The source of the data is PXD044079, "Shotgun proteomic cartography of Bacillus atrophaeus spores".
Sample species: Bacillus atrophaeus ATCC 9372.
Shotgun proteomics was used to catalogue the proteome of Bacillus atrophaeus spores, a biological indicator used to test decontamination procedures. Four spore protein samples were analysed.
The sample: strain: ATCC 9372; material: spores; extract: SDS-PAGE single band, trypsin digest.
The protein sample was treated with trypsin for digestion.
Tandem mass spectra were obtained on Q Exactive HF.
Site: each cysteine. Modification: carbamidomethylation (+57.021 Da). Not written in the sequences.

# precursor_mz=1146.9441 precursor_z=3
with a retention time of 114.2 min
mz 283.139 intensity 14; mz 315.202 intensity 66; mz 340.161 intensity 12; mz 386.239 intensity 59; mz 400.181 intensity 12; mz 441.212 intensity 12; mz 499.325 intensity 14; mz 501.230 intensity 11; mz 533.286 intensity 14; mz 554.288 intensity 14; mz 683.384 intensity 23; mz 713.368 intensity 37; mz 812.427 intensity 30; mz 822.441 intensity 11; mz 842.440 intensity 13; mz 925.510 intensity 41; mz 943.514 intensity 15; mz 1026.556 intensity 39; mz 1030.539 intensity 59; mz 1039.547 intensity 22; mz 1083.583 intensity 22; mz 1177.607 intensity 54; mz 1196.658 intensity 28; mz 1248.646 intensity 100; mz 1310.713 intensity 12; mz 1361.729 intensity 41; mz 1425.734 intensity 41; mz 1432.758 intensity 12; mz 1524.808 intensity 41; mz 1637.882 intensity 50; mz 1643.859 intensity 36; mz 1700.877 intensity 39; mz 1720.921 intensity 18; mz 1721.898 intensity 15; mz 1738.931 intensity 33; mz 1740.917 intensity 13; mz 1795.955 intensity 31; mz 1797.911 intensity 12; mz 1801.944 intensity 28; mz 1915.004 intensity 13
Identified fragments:
315.202: y3 +PAK
386.239: y4 +A
499.325: y5 +I
943.514: y9
1030.539: y10 +S
1177.607: y11 +F
1248.646: y12 +A
1361.729: y13 +I
1432.758: y14 +A
1643.859: y16 +PN
822.441: y16++
1700.877: y17 +G
1801.944: y18 +T
1915.004: y19 +L
683.384: b6
812.427: b7 +E
925.510: b8 +L
1026.556: b9 +T
1083.583: b10 +G
1196.658: b11 +L
1310.713: b12 +N
1425.734: b13 +D
713.368: b13++
1524.808: b14 +V
1637.882: b15 +L
1738.931: b16 +T
1795.955: b17 +G
1039.547: b20++ +PNA
842.440: y17-NH3++
533.286: b10-H2O++
1720.921: b16-H2O
1721.898: b16-NH3
283.139: internal-PNA
340.161: internal-GPNA
400.181: internal-GLND
Hits:
- RAVEQVELTGLNDVLTGPNAIAFSTEDVIAPAK | 0.99
Molecular formula: C151H248N40O51; Intensity explained: 95%; Bonds covered: 21 of 32; Species: Bacillus atrophaeus; Neutral mass: 3437.810 Da